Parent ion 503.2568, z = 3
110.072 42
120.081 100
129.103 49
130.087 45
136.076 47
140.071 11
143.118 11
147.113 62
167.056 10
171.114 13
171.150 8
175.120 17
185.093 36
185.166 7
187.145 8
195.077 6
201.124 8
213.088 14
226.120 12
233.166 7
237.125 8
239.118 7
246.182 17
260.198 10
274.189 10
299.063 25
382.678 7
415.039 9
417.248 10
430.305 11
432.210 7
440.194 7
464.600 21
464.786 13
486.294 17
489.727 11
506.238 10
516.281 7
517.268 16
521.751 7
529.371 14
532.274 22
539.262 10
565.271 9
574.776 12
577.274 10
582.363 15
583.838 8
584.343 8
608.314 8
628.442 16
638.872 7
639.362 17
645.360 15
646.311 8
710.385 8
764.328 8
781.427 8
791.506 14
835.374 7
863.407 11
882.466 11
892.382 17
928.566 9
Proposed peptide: YRADATGQLDLER
Confidence: probable
Next best: none found
Modified residues: none
Monoisotopic mass: 1506.7427 Da
Error: +3.9 ppm
Matched intensity: 15%
Cleavages seen: 6 of 12
Order not shown by the fragments: Y1-D4, T6-Q8, L11-E12
Peak annotations:
175.120	y1
417.248	y3
532.274	y4
645.360	y5
506.238	b4
577.274	b5
863.407	b8
432.210	b8^2
136.076	imm(Y)
Further peaks fit a co-eluting peptide: DPQTHHYVVALVK (3+), giving y1 147.113, b2 213.088, y2 246.182, y4 430.305, y5 529.371, y6 628.442, y7 791.506, y8 928.566

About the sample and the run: The sample derives from Equus caballus. The study asks how the protein composition of airway mucus changes in equine asthma. Mucus was isolated from bronchoalveolar lavage fluid of healthy horses and of horses with mild to moderate or severe asthma, mostly in technical triplicate, and quantified by label-free proteomics. Alcian Blue precipitation of mucus from cell-free BALF, resolubilisation, dialysis, FASP with Lys-C/trypsin digestion, C18 StageTip desalting; nano-LC (PepMap C18, 50 cm) on Q Exactive HF, data-dependent top-15, label-free quantification. Experimental condition: material: airway mucus from bronchoalveolar lavage fluid; extract: Alcian Blue precipitated mucus pellet, FASP tryptic digest. Proteins were subjected to digestion with trypsin. Fragment spectra were generated by HCD and measured on Q Exactive HF.